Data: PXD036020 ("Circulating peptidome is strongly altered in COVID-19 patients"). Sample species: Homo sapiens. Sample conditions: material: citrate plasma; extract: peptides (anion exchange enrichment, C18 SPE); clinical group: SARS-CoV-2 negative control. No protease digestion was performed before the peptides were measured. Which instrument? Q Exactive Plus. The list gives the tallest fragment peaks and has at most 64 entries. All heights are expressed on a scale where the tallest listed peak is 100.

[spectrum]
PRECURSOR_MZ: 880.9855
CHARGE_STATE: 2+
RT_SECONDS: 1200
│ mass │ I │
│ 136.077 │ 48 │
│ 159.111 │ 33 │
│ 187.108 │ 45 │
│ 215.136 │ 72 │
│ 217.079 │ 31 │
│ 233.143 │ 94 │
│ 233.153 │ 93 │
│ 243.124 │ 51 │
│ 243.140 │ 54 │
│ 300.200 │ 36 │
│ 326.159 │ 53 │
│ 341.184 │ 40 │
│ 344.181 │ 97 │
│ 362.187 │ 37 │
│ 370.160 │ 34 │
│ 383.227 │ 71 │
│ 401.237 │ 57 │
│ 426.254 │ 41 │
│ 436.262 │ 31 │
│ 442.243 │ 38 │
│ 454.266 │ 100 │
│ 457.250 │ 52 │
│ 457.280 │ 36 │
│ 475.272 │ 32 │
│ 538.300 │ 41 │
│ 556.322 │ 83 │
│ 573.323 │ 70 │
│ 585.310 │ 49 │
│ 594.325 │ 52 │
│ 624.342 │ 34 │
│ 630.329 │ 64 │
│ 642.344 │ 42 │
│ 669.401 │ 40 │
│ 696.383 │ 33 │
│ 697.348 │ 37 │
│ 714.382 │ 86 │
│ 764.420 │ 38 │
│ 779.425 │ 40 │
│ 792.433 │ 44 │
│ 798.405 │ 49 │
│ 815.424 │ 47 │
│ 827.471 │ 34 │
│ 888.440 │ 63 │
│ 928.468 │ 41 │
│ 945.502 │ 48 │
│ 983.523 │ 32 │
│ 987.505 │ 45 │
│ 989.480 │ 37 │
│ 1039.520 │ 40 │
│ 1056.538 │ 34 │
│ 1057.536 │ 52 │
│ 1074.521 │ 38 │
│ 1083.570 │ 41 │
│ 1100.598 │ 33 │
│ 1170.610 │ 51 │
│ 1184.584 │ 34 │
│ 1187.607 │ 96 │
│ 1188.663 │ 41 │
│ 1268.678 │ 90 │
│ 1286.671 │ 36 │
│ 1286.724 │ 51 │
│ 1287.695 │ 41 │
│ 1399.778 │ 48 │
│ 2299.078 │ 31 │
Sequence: SVITATSANTQLVLETL (0.90)
Modifications: none; Error: -0.2 ppm; Cleavages seen: 7 of 16; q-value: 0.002; From protein: Inter-alpha-trypsin inhibitor heavy chain H2 (ITIH2, P19823); Position in protein: 543-559; Taxon: Homo sapiens; Residues whose order the peaks leave open: S1-V2, I3-T4, A5-T6, S7-L12, T16-L17
Explained peaks:
233.153 → y2 +TL
362.187 → y3 +E
475.272 → y4 +L
1188.663 → y11
187.108 → b2 +SV
401.237 → b4 +IT
573.323 → b6 +AT
1187.607 → b12
1286.671 → b13 +V
1399.778 → b14 +L
215.136 → y2-H2O
344.181 → y3-H2O
383.227 → b4-H2O
454.266 → b5-H2O
642.344 → b7-H2O
928.468 → b10-H2O
1056.538 → b11-H2O
1057.536 → b11-NH3
1170.610 → b12-NH3
1268.678 → b13-H2O
159.111 → a2